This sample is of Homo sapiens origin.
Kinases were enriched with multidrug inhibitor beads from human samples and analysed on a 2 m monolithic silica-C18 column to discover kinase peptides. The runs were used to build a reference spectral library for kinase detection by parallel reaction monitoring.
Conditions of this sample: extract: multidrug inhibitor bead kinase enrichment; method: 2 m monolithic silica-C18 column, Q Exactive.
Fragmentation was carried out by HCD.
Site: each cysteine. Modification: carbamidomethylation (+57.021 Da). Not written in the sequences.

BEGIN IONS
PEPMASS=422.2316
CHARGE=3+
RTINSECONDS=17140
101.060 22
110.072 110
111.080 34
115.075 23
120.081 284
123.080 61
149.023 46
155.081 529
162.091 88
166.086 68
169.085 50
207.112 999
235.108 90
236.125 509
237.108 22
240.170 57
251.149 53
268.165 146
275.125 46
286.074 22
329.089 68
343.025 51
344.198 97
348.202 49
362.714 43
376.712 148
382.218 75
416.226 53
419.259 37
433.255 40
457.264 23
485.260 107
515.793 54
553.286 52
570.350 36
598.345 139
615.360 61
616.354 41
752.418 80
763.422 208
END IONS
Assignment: SFPGIPLHHIF
Assignment confidence: near certain
Alternatives: -
Modified residues: none | Molecular formula: C63H89N15O13 | Calculated mass: 1263.6764 Da | Matched intensity: 68% | Bond coverage: 5 of 10 | Protein match: Cyclin-dependent kinase 7 (CDK7, P50613) | Location: 251-261 | Organism: Homo sapiens
Peaks accounted for:
  110.072 imm. H
  120.081 imm. F
  155.081 internal PG
  166.086 y1
  207.112 a2
  235.108 b2
  251.149 internal LH
  268.165 internal PGI
  275.125 internal HH
  344.198 y9^3
  348.202 internal PLH
  382.218 y6^2
  416.226 y3
  485.260 internal PLHH
  515.793 y9^2
  553.286 y4
  598.345 internal PLHHI
  615.360 internal PGIPLH
  763.422 y6